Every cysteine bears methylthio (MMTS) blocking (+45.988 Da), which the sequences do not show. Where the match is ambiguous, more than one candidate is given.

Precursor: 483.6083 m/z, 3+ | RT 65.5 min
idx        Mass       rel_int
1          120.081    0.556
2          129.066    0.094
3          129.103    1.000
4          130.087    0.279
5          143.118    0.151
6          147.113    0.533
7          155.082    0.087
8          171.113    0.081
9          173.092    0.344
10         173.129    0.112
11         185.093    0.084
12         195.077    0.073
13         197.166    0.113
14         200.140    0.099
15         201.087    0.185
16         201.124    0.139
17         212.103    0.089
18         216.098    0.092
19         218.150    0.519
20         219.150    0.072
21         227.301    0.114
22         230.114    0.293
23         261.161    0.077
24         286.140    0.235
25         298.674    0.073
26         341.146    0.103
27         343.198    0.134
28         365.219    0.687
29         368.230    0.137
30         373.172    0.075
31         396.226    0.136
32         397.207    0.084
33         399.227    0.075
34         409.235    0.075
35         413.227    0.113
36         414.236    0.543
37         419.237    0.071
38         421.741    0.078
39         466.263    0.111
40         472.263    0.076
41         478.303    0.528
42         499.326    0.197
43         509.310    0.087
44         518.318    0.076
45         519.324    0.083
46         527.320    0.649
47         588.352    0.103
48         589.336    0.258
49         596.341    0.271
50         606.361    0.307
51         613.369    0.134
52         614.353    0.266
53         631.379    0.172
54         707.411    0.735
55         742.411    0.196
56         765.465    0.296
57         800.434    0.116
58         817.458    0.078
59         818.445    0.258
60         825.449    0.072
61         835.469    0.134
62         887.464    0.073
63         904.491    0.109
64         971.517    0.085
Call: KLGDLSQTQIFAK (99%)
PTMs: none
Theoretical neutral mass: 1447.8035 Da
Precursor error: -0.3 ppm
Cleavages seen: 9 of 12
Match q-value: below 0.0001
Assignments:
* 147.113 = y1
* 218.150 = y2
* 365.219 = y3
* 478.303 = y4
* 606.361 = y5
* 707.411 = y6
* 835.469 = y7
* 414.236 = b4
* 527.320 = b5
* 614.353 = b6
* 742.411 = b7
* 971.517 = b9
* 129.103 = y1-H2O
* 130.087 = y1-NH3
* 200.140 = y2-H2O
* 201.124 = y2-NH3
* 589.336 = y5-NH3
* 817.458 = y7-H2O
* 818.445 = y7-NH3
* 409.235 = y7-H2O 2+
* 904.491 = y8-H2O
* 396.226 = b4-H2O
* 397.207 = b4-NH3
* 509.310 = b5-H2O
* 596.341 = b6-H2O
* 298.674 = b6-H2O 2+
* 825.449 = b8-H2O
* 413.227 = b8-H2O 2+
* 499.326 = a5
* 143.118 = LG-CO internal
* 171.113 = LG internal
* 212.103 = QT-H2O internal
* 216.098 = SQ internal
* 230.114 = QT internal
* 261.161 = IF internal
* 286.140 = LGD internal
* 343.198 = TQI internal
* 373.172 = GDLS internal
* 399.227 = LGDL internal
* 120.081 = immonium F

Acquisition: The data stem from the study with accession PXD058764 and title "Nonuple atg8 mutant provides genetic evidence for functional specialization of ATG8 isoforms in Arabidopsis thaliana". Sample organism: Arabidopsis thaliana. Enzyme: trypsin. Precursors were fragmented using HCD; instrument: Orbitrap Exploris 480.